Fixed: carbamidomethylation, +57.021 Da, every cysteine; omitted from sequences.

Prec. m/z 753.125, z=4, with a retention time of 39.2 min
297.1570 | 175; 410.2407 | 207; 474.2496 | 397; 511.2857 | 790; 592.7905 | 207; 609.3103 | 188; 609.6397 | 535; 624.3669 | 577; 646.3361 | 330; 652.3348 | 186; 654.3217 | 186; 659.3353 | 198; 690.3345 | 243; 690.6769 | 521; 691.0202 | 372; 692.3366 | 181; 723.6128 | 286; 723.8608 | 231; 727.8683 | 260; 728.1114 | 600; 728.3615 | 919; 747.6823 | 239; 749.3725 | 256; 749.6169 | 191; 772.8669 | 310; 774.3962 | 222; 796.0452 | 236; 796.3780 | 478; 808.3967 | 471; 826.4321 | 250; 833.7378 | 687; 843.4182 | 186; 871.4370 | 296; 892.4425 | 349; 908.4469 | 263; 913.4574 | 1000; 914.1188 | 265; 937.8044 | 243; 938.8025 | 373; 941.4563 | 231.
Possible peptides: {"TPAQLISDN[+0.9840]DKPLAYGYVDDRDILMGK": "90%"}
PTMs: deamidation on N9
Observed mass: 3008.471 Da
Fragment assignments: internal-PAQ (297.16), internal-PAQL (410.24), y8++ (474.25), b5 (511.29), b11++ (592.79), y16+++ (609.31), b6 (624.37), y11-NH3++ (654.32), y6-NH3 (659.34), y26++++ (727.87), y13++ (772.87), y21+++ (796.05), y21+++ isotope (796.38), y14++ (808.40), b8 (826.43), y22+++ (833.74), b16++ (843.42), y23+++ (871.44), b24+++ (892.44), y16++ (913.46), y24+++ (914.12), y25+++ (937.80), b9 (941.46)

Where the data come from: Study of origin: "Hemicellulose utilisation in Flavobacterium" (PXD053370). The sample analysed here came from Flavobacterium sp. F52. Recorded for this sample: strain: DSM2064 (UW101); material: whole cells; medium: minimal A medium with xyloglucan. Protein cleavage by trypsin. The data come from Orbitrap Fusion.